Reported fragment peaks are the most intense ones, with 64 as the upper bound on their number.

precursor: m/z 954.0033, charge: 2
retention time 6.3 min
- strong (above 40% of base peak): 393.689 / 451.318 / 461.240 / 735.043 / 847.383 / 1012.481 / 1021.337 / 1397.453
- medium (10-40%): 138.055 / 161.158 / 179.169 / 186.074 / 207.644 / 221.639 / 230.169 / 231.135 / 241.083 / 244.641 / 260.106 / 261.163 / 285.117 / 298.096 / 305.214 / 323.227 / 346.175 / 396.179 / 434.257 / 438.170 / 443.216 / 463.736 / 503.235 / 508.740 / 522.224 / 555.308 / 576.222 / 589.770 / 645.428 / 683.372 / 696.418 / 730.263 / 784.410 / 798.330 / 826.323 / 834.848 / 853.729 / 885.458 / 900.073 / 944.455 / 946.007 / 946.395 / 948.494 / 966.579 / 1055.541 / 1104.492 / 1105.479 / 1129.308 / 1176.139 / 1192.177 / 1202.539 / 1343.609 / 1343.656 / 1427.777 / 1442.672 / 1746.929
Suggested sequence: [+304.2071]-SYQEEAAMELK[+304.2071]
Reliability: 0.50
Alternatives: anything else 0.50
Neutral mass: 1905.992 Da
Assigned peaks: {"451.318": "y1", "1012.481": "b6", "305.214": "intact tag", "966.579": "y6", "555.308": "b2", "683.372": "b3", "1343.609": "b9"}

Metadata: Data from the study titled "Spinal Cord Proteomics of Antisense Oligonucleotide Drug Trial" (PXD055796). Derived from Homo sapiens. Recorded for this sample: run type: fraction series; material: spinal cord tissue; extract: high-pH reversed-phase peptide fraction; fraction: 55. The enzyme used for digestion was trypsin. Fragmentation was carried out by HCD, with Orbitrap Astral as the instrument.